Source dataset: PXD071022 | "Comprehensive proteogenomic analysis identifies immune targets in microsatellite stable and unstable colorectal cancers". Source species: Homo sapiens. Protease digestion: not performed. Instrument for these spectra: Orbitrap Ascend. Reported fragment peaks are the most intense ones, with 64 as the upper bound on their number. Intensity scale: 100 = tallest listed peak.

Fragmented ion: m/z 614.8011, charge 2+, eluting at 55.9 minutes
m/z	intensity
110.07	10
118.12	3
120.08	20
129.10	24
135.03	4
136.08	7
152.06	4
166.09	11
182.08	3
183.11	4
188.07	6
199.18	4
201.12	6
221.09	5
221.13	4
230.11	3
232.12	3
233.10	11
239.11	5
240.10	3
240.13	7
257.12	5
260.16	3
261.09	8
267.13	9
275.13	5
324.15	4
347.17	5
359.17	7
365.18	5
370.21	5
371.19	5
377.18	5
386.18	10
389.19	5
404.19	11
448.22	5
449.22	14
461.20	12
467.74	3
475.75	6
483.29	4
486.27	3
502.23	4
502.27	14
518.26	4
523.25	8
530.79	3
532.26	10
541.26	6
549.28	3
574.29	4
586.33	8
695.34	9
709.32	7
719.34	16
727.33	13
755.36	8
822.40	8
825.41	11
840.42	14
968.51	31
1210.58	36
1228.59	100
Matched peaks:
- 110.07: Imm-H
- 120.08: Imm-F
- 166.09: y1
- 233.10: a2
- 261.09: b2
- 267.13: y2
- 386.18: y3-H2O
- 389.19: b3
- 404.19: y3
- 461.20: internal WHH
- 475.75: y7-H2O++
- 502.27: b4
- 532.26: b8++
- 549.28: y8++
- 574.29: internal IWHH
- 709.32: y5-H2O
- 727.33: y5
- 822.40: y6-H2O
- 825.41: b6
- 840.42: y6
- 968.51: y7
- 1228.59: precursor
Sequence: MEKIWHHTF, 0.99
Modifications: none
Calculated monoisotopic mass: 1227.5859 Da
Precursor mass error: +1.4 ppm
Matched intensity: 54%
Neutral mass: 1227.588 Da
Stretches of unproven order: W5-H6